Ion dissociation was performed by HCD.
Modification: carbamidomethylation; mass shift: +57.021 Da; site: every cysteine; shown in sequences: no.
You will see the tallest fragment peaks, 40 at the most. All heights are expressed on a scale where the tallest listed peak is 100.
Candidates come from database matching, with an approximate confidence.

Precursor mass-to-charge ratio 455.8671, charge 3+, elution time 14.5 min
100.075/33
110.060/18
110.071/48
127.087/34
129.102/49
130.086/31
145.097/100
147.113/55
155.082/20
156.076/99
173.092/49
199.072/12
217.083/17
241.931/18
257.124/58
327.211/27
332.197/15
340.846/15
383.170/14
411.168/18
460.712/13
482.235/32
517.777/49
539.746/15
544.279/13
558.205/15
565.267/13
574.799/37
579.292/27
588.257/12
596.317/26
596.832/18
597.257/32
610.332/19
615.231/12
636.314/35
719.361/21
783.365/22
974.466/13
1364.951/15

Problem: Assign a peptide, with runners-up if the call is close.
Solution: ATDTGHM[Oxidation]GPPQTH - 99%

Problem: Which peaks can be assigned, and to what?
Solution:
mz,ion
156.076,y1
257.124,y2
482.235,y4
579.292,y5
636.314,y6
460.712,y8 2+
539.746,y10 2+
597.257,y11 2+
173.092,b2
383.170,y7-H2O 2+
588.257,y11-H2O 2+
155.082,b2-H2O
145.097,a2
199.072,TD-H2O internal
217.083,TD internal
110.071,imm(H)